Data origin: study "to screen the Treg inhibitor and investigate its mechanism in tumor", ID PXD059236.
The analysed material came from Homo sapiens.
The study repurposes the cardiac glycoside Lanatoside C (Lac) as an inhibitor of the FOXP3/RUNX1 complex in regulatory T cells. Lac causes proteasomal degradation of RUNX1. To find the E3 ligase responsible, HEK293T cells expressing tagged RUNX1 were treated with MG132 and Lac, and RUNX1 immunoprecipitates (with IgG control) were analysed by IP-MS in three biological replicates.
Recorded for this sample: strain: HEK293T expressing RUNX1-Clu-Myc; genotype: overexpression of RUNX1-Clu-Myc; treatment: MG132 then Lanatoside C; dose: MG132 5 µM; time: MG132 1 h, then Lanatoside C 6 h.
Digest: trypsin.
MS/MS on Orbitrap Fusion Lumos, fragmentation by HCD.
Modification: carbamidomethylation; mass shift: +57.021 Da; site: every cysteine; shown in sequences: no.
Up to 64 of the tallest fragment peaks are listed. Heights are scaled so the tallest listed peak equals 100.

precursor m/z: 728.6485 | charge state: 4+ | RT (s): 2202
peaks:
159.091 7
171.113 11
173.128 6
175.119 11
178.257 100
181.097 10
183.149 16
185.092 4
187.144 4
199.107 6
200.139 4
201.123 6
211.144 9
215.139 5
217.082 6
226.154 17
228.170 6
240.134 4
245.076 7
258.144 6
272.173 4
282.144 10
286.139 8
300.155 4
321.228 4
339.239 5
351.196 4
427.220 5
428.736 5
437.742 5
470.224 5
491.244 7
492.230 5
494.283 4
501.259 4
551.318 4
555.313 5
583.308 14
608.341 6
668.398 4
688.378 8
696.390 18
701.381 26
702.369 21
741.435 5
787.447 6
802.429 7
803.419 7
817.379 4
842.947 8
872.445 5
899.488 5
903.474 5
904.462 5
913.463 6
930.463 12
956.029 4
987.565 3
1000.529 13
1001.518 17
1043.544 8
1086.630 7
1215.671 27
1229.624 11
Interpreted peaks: 226.154 (b2), 258.144 (y2-H2O), 282.144 (internal-PTT-H2O), 300.155 (internal-PTT), 321.228 (b3-H2O), 339.239 (b3), 427.220 (internal-PISE), 428.736 (b8-H2O++), 437.742 (b8++), 470.224 (internal-EPKD), 492.230 (y4), 494.283 (b9++), 501.259 (y9++), 551.318 (b5), 583.308 (internal-PKDEI), 608.341 (b11++), 688.378 (b6), 696.390 (internal-PKDEIL), 702.369 (y6), 787.447 (b7), 803.419 (y7), 842.947 (b15++), 899.488 (b16++), 904.462 (y8), 956.029 (b17++), 987.565 (b9), 1001.518 (y9), 1086.630 (b10), 1215.671 (b11)
Call: KPLPDHVSIVEPKDEILPTTPISEQ(deam)K [55%]; KPLPDHVSIVEPKDEILPTTPISEQK selected as M+1 [10%]; other [35%]
Deamidation and a 13C precursor both add about 1 Da.